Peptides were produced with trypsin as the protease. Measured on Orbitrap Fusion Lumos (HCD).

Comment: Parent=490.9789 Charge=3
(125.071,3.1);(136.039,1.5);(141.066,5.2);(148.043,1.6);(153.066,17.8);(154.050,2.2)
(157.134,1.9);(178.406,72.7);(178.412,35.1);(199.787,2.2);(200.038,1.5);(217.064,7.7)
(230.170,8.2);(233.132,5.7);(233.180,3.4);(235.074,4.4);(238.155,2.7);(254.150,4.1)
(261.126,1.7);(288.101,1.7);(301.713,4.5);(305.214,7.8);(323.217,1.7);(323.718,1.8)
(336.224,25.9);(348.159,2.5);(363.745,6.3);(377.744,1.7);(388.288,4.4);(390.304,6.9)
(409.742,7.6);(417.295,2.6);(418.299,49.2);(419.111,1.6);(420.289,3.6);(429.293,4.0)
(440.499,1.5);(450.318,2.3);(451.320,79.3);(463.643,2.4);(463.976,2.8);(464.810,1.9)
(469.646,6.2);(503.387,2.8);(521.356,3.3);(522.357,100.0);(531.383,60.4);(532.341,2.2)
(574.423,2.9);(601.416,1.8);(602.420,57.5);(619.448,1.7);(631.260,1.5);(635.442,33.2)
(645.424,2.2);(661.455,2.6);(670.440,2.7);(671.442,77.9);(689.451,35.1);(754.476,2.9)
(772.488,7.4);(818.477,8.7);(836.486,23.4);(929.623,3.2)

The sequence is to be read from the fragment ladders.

In neutral form, the 3+ precursor at m/z 490.9789 has a mass of 1469.915 Da.

y series | from C-terminus | start H2O + H+ (19.018):
y1 451.320: +432.302 = K(+304.21)
y2 522.357: +71.037 = A
y3 635.442: +113.085 = L/I
Spacing between the final y ion and MH+: 835.48 = an unresolved gap

b-ion series, N-terminus onward, starting at 1.007 (a proton):
b1 418.299: +417.292 = L/I with the terminal +304.21
b2 531.383: +113.084 = L/I
b3 602.420: +71.037 = A
b4 689.451: +87.031 = S
b5 836.486: +147.035 = M(+15.99)
MH+ - H2O - last b ion: 616.43 = an unresolved gap

For the matched peptide, [TMTpro]-LLASM[Oxidation]LAK[TMTpro], the calculated mass is 1469.914 Da. Telling L from I takes more than these masses.

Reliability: 99%
Assigned peaks: 522.357 y2, 451.320 y1, 671.442 b4-H2O, 531.383 b2, 602.420 b3, 418.299 b1, 689.451 b4, 635.442 y3, 836.486 b5, 818.477 b5-H2O, 305.214 intact tag, 217.064 int(SM[Oxidation]-H2O), 772.488 b5-CH4SO, 390.304 a1, 469.646 parent-CH4SO^3, 233.132 int(M[Oxidation]L-CO), 235.074 int(SM[Oxidation]), 574.423 a3, 503.387 a2, 661.455 a4, 348.159 int(SM[Oxidation]L), 261.126 int(M[Oxidation]L)